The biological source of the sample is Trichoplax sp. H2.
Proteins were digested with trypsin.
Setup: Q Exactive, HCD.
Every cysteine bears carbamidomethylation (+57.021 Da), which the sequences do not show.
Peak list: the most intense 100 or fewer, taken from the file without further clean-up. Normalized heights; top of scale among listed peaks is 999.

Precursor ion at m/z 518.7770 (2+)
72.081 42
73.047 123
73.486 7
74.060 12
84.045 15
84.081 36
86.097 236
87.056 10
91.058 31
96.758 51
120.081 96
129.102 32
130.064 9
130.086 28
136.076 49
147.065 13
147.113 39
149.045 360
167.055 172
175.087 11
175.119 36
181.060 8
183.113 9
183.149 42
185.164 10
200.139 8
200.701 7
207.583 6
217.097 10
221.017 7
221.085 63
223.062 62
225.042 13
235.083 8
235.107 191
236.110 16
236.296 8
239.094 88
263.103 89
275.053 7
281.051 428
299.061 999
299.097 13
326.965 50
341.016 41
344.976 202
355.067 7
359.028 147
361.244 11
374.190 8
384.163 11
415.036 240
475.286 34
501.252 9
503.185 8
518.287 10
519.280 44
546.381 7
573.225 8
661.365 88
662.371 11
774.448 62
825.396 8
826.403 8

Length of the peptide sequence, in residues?
Its length is 8 residues.

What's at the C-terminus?
Residue: lysine (K).

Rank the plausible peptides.
DFIWNTLK (confidence 99%)

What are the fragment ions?
y1 147.11, y3 361.24, y4 475.29, y5 661.37, y6 774.45, b2 263.10, y1-H2O 129.10, y1-NH3 130.09, a2 235.11, T immonium 74.06, K-NH3 immonium 84.08, L/I immonium 86.10, N immonium 87.06, F immonium 120.08, a2 M+1 236.11, y5 M+1 662.37